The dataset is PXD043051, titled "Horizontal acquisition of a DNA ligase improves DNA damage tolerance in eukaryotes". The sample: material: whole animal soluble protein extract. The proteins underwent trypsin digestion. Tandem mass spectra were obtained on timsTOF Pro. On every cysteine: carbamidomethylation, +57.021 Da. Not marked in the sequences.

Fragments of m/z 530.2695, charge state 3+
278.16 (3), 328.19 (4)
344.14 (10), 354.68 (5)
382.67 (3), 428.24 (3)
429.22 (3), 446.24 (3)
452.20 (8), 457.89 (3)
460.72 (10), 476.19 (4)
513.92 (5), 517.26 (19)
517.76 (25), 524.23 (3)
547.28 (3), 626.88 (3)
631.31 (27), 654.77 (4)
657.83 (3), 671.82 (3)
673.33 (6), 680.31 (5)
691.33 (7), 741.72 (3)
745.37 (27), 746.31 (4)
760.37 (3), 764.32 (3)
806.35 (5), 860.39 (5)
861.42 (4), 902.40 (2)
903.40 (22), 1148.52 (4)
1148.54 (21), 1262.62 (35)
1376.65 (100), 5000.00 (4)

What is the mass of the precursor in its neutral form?
Neutral mass = 3 × (m/z − 1.00728) = 1587.787 Da.

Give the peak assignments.
- 328.19: b3
- 344.14: int DID
- 354.68: y5²⁺
- 428.24: y3-H2O
- 429.22: y3-NH3
- 446.24: y3
- 452.20: y7-NH3²⁺
- 460.72: y7²⁺
- 517.26: y8²⁺
- 517.76: y8²⁺+i
- 631.31: y10²⁺
- 680.31: y11-NH3²⁺
- 691.33: y5-NH3
- 745.37: y12²⁺
- 746.31: int PDFDRD
- 806.35: y6-NH3
- 902.40: y7-H2O
- 903.40: y7-NH3
- 1148.54: y9
- 1376.65: y11

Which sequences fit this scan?
VLDIDLPDFDRDR
Chance of being right: 0.99

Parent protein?
Large ribosomal subunit protein mL45 (XAT740_LOCUS14806, A0A814IYC2, Adineta ricciae), residues 46 to 58; the same sequence is also encoded elsewhere (other genes: 1).

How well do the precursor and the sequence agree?
Taking 530.2704 as the calculated m/z, the error equals -1.6 ppm.

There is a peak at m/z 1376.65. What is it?
The peak at m/z 1376.65 is assigned to y11, which represents the last 11 residues (DIDLPDFDRDR), charge 1+.

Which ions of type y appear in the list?
y3, y5, y7, y8, y9, y10, y11 and y12.